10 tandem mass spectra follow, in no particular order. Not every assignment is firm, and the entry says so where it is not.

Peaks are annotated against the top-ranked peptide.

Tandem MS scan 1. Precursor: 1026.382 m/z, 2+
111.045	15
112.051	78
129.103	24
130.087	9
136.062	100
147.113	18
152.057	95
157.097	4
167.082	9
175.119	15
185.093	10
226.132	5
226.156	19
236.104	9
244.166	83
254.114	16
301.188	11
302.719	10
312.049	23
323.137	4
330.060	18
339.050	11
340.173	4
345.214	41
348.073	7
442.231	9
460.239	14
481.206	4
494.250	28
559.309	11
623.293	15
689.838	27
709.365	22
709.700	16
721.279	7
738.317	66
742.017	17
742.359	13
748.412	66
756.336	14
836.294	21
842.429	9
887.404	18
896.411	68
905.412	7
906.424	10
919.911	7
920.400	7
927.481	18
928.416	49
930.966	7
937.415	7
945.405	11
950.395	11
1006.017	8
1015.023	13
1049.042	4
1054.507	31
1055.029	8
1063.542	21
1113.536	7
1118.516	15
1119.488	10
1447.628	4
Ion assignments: y1 +K at 147.113, y2 +P at 244.166, y3 +T at 345.214, y4 +D at 460.239, y5 +V at 559.309, y8 +AM(ox)E at 906.424, y1-H2O at 129.103, y1-NH3 at 130.087, y2-H2O at 226.156, y4-H2O at 442.231, y8-CH4SO at 842.429, y10-CH4SO at 1054.507, b2-H3PO4 at 226.132, b3-H3PO4 at 340.173, b7-H3PO4 at 836.294
Ranked matches: {"S(ph)RNAT(ph)EDPDAM(ox)EVDTPK": "secure"}
Source protein: Nucleolar GTP-binding protein 1 (NCU05289, Q7S908)
Residues whose order the peaks leave open: S1-D9, A10-E12

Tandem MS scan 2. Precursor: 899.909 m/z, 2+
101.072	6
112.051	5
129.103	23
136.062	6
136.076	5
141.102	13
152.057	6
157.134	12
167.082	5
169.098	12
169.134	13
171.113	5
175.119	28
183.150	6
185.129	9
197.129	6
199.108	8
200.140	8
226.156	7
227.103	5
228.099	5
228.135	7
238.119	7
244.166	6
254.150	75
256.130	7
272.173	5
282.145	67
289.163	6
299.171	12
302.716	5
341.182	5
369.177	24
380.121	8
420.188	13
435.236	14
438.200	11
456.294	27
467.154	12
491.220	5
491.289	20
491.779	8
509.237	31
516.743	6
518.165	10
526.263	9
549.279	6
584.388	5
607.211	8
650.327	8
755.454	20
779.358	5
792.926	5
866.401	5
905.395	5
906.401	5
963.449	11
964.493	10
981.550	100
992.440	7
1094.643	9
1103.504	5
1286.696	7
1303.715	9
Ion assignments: y1 +R at 175.119, y4 +PAL at 456.294, y5 +K at 584.388, y7 +GN at 755.454, y9 +PE at 981.550, y10 +L at 1094.643, b3 +(ac)-AS(ph)V at 380.121, b4 +S at 467.154, b3-H3PO4 at 282.145, b4-H3PO4 at 369.177, b6-H3PO4 at 607.211, internal-PEGNK at 526.263
Ranked matches: {"(ac)-AS(ph)VSS(ph)ALPEGNKPALR": "favoured", "(ac)-ASVS(ph)S(ph)ALPEGNKPALR": "outside chance"}
The fragments leave the site open.
Source protein: Delta-12 fatty acid desaturase (ods, Q7S463)

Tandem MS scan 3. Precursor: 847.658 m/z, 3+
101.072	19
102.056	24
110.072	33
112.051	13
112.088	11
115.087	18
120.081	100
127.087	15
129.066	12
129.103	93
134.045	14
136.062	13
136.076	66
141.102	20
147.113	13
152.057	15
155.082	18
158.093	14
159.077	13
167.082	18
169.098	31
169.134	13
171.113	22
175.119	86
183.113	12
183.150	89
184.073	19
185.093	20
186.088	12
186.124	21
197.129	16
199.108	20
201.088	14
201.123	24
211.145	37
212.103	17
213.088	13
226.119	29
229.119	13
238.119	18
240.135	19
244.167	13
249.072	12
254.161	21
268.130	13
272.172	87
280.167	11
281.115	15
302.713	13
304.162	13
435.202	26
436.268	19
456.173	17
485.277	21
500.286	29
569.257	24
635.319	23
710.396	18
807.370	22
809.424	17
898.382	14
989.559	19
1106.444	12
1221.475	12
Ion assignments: y1 +R at 175.119, y2 +E at 304.162, y3 +M at 435.202, y5 +TV at 635.319, y7 +GD at 807.370, b2 +AG at 129.066, y1-NH3 at 158.093, y10-H3PO4 at 1106.444, y11-H3PO4 at 1221.475, b3-H3PO4 at 212.103, b5-H3PO4 at 456.173, b6-H3PO4 at 569.257, b9-H3PO4 at 898.382, a2 at 101.072, Imm-E at 102.056, Imm-R-NH3 at 112.088
Ranked matches: {"AGT(ph)EDIAEEILDDS(ph)DGDTVMER": "secure"}
Source protein: Nuclear condensin complex subunit 3 (NCU06216, Q7SBA7)
Residues whose order the peaks leave open: A1-G2, T3-D15, G16-D17, T18-V19

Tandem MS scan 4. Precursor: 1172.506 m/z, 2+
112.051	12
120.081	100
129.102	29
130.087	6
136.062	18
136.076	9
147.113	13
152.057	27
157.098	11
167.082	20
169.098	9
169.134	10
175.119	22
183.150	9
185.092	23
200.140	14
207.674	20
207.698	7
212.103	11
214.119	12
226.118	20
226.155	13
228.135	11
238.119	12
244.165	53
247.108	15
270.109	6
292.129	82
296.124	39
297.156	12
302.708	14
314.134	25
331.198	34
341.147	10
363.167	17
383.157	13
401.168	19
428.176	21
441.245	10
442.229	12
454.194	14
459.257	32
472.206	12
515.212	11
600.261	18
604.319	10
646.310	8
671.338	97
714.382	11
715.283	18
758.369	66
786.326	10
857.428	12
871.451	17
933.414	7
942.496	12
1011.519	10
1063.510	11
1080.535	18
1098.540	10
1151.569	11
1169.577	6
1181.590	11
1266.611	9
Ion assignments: y1 +K at 147.113, y2 +P at 244.165, y3 +S at 331.198, y4 +Q at 459.257, y6 +PD at 671.338, y7 +S at 758.369, y8 +L at 871.451, y9 +A at 942.496, b3 +SGF at 292.129, b4 +A at 363.167, y1-H2O at 129.102, y1-NH3 at 130.087, y2-H2O at 226.155, y4-H2O at 441.245, y4-NH3 at 442.229, y10-H3PO4 at 1011.519, y11-H3PO4 at 1098.540, y12-H3PO4 at 1169.577, internal-PS-CO at 157.098, internal-PS-H2O at 167.082, internal-AP at 169.098, internal-PS at 185.092, internal-PSE-H2O at 296.124, internal-PSE at 314.134, internal-PDQ at 341.147, internal-PSES at 401.168, internal-SPDQ at 428.176, internal-PSESA at 472.206, internal-PSESAQ at 600.261, Imm-F at 120.081
Ranked matches: {"SGFAPSESAQDASS(ph)ALSPDQSPK": "favoured", "SGFAPSESAQDAS(ph)SALSPDQSPK": "outside chance"}
The fragments leave the site open.
Source protein: Transmembrane protein (NCU03263, Q7SEG5)

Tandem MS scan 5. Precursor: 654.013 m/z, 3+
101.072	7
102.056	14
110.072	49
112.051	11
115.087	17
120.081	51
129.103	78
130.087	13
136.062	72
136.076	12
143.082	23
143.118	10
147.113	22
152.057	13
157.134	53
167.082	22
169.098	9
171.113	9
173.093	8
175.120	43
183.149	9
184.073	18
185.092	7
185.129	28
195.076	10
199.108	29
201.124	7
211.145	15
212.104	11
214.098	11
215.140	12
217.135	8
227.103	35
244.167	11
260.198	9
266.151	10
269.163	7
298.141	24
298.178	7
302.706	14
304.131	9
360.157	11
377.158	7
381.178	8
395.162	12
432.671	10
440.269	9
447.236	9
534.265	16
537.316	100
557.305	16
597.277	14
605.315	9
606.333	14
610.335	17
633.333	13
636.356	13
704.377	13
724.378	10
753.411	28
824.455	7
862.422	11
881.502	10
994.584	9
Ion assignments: y1 +R at 175.120, y4 +PPA at 440.269, y5 +P at 537.316, y5 2+ at 269.163, y12 2+ at 704.377, b2 +AA at 143.082, y6-H3PO4 at 606.333, y7-H3PO4 at 753.411, y8-H3PO4 at 881.502, y9-H3PO4 at 994.584, a2 at 115.087, internal-PPA at 266.151, internal-PEA at 298.141, Imm-E at 102.056, Imm-F at 120.081
Ranked matches: {"AALPEATTLLKFS(ph)PPPAR": "secure"}
Source protein: DUF7603 domain-containing protein (NCU02049, Q7SF29)
Residues whose order the peaks leave open: L3-A6, T7-S13, P15-A17

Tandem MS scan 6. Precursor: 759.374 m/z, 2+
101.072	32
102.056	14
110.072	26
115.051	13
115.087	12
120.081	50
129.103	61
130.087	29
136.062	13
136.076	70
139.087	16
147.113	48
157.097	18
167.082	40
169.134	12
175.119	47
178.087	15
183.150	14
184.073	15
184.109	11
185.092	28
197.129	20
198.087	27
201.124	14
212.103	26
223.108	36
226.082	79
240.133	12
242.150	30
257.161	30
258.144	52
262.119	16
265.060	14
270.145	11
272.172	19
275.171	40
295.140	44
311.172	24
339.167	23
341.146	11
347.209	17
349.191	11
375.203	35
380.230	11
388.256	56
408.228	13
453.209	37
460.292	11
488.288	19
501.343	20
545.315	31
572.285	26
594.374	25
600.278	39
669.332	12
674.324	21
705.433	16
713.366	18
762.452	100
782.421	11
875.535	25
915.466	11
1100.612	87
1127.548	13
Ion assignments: y1 +K at 147.113, y2 +Q at 275.171, y3 +L at 388.256, y4 +I at 501.343, y6 +GF at 705.433, y7 +G at 762.452, y8 +I at 875.535, y1-H2O at 129.103, y1-NH3 at 130.087, y2-H2O at 257.161, y2-NH3 at 258.144, y12-NH3 2+ at 669.332, internal-GGF at 262.119, internal-IGGF at 375.203, Imm-Q at 101.072, Imm-F at 120.081, Imm-Y at 136.076
Ranked matches: {"YS(ph)PSQIGGFILQK": "uncertain", "YSPS(ph)QIGGFILQK": "uncertain"}
The fragments leave the site open.
Source protein: Iron-sulfur cluster biogenesis chaperone, mitochondrial (hsp70-5, Q7RVX2)

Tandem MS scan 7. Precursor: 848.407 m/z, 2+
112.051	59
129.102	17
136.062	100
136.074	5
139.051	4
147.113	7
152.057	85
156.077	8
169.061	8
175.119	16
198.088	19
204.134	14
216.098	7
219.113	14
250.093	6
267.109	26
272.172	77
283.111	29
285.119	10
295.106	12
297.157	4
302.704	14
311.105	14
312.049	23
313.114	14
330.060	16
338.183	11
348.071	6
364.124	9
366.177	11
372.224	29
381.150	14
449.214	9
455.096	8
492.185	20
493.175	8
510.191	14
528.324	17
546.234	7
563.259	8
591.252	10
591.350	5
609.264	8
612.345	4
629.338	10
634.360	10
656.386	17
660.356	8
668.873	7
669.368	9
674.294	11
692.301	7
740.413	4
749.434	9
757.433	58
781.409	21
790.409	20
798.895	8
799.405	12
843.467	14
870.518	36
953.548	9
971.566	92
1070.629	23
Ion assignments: y1 +K at 147.113, y2 +G at 204.134, y4 +PA at 372.224, y5 +R at 528.324, y6 +Q at 656.386, y7 +T at 757.433, y8 +L at 870.518, y9 +T at 971.566, y10 +V at 1070.629, y1-H2O at 129.102, y7-NH3 at 740.413, y9-H2O at 953.548, y12-H3PO4 2+ at 634.360, b2-H2O at 169.061, b4-H2O at 313.114, a3 at 216.098
Ranked matches: {"EGGSS(ph)QVTLTQRPAGK": "probable", "EGGS(ph)SQVTLTQRPAGK": "outside chance"}
The fragments leave the site open.
Source protein: Transcription factor iws-1 (iws-1, Q870S2)
Residues whose order the peaks leave open: E1-Q6, P13-A14

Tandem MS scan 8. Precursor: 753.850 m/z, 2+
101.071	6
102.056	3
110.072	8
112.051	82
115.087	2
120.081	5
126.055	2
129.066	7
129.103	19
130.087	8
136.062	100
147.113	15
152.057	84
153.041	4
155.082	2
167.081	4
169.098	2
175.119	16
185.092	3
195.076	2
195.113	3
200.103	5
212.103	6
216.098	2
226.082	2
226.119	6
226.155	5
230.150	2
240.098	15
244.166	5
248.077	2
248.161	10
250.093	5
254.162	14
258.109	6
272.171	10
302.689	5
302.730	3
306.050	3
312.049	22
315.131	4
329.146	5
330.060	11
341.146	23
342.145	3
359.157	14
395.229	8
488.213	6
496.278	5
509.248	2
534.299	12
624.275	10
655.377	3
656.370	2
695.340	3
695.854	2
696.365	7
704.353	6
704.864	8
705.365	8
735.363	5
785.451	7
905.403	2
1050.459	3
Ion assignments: y1 +K at 147.113, y8 at 785.451, b2 +RP at 254.162, y1-H2O at 129.103, y1-NH3 at 130.087, b5-H3PO4 at 509.248, b6-H3PO4 at 624.275, b11-H3PO4 at 1050.459, p-H3PO4 2+ at 704.864, Imm-Q at 101.071, p-H3PO4 2+ isotope at 705.365
Ranked matches: {"RPAS(ph)DDPSGGQLVK": "probable"}
Source protein: U5 snRNP complex subunit (NCU05797, Q7S5P6)
Residues whose order the peaks leave open: R1-P2, A3-D6, P7-V13

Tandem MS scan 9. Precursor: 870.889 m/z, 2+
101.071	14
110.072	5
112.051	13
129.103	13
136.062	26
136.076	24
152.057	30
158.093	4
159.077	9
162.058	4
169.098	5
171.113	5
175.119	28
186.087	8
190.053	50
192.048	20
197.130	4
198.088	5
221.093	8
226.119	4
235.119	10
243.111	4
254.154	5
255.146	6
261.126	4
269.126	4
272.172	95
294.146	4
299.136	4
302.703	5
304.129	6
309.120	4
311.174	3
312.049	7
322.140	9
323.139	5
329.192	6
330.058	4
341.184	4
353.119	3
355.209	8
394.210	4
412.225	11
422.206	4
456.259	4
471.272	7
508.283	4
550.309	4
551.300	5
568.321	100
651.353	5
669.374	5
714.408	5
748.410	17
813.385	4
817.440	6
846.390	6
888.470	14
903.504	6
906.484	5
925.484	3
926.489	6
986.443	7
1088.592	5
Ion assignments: y1 +R at 175.119, y4 +PAQ at 471.272, y5 +P at 568.321, y7 +PT(ph) at 846.390, b2 +LG at 171.113, y1-NH3 at 158.093, y5-NH3 at 551.300, y6-H3PO4 at 651.353, y7-H3PO4 at 748.410, y9-H3PO4 at 906.484, y9-H2O at 986.443, internal-GQG at 243.111, internal-PPAQ at 394.210, Imm-Q at 101.071
Ranked matches: {"LGQGTS(ph)IASPT(ph)PPAQR": "uncertain", "LGQGT(ph)SIASPT(ph)PPAQR": "outside chance", "LGQGTSIAS(ph)PT(ph)PPAQR": "outside chance"}
The fragments leave the site open.
Source protein: Uncharacterized protein (NCU08709, Q1K8W1)

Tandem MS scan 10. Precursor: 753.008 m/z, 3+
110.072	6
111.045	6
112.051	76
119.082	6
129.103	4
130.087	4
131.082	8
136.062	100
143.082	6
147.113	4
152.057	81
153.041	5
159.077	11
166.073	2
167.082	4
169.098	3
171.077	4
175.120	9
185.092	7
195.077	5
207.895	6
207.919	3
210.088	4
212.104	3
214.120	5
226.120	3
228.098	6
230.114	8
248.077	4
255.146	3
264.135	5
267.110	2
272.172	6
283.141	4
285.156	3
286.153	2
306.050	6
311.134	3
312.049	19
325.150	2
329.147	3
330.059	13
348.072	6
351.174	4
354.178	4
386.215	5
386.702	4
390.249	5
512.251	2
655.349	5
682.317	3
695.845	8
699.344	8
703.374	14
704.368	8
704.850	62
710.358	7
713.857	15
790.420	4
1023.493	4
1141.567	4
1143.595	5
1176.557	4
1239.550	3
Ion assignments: y1 +R at 175.120, y3 +SK at 390.249, y6 +PSE at 703.374, y12 at 1239.550, b2 +AS at 159.077, y7-H3PO4 2+ at 386.702, y12-H3PO4 at 1141.567, y14-H2O 2+ at 682.317, b3-H2O at 228.098, b4-H2O at 329.147, a2 at 131.082
Ranked matches: {"ASSTTGSAAAAAAGGGPTS(ph)PSESKR": "favoured", "ASSTTGSAAAAAAGGGPT(ph)SPSESKR": "outside chance"}
The fragments leave the site open.
Source protein: DNA polymerase epsilon subunit D (NCU03073, Q7SDT7)

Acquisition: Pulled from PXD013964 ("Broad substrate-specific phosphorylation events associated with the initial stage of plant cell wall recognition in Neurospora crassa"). Sample organism: Neurospora crassa. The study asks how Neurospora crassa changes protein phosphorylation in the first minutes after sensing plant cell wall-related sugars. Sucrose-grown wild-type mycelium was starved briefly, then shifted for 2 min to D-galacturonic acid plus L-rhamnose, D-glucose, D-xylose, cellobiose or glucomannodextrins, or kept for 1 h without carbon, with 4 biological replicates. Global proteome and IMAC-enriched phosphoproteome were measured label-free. For digestion, trypsin was used. Data were collected on Q Exactive.